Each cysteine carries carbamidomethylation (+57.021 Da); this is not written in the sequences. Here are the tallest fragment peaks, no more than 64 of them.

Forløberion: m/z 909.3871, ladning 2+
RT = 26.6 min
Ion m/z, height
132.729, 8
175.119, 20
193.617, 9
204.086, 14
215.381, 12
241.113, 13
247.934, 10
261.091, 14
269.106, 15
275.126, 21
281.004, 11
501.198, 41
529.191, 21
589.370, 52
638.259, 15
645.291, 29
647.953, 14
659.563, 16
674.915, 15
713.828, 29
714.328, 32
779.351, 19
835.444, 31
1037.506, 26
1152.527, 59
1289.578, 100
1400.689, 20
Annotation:
175.119,y1
241.113,MH-CO internal
261.091,b2
269.106,MH internal
275.126,HH internal
501.198,a4
529.191,b4
589.370,y5
645.291,y11++
713.828,y12++
714.328,y12++ 13C
779.351,y13++
835.444,y7
1037.506,y9
1152.527,y10
1289.578,y11
Match: MEMHHDSDMDTTLVR
Certainty: 99%
Calculated monoisotopic mass: 1816.7542 Da; Mass error: +3.0 ppm; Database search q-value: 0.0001

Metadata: The proteins had been digested by trypsin. Fragmented by HCD.